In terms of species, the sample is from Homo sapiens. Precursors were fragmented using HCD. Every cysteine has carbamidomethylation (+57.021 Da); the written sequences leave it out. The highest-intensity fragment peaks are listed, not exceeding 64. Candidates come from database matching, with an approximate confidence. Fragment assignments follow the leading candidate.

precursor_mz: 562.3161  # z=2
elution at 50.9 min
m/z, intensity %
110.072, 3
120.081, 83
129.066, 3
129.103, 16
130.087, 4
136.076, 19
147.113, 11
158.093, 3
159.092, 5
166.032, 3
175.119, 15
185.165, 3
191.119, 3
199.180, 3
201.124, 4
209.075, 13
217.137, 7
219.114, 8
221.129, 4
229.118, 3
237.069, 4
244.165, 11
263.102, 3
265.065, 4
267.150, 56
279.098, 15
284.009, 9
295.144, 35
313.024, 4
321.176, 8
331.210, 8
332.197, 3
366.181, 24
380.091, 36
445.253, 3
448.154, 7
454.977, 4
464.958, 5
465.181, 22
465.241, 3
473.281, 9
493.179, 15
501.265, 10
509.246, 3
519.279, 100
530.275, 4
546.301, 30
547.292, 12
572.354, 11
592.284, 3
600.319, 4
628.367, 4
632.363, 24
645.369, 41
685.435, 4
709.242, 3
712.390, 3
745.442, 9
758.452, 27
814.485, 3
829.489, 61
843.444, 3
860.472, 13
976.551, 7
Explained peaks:
  175.12 y1
  331.21 y3
  445.25 y4
  546.30 y5
  645.37 y6
  758.45 y7
  829.49 y8
  976.55 y9
  295.14 b2
  366.18 b3
  158.09 y1-NH3
  267.15 a2
  191.12 int(FA-CO)
  201.12 int(VT)
  219.11 int(FA)
  332.20 int(FAL)
  120.08 imm F
Possible peptides: {"FFALVTNGVR": "very strong"}
Error: -0.8 ppm | Matched intensity: 47% | Cleavages seen: 8 of 9 | Source protein: 5'-AMP-activated protein kinase subunit gamma-1 (PRKAG1, P54619) | Residues: 61-70 | Organism: Homo sapiens | Order taken from the database: G8-V9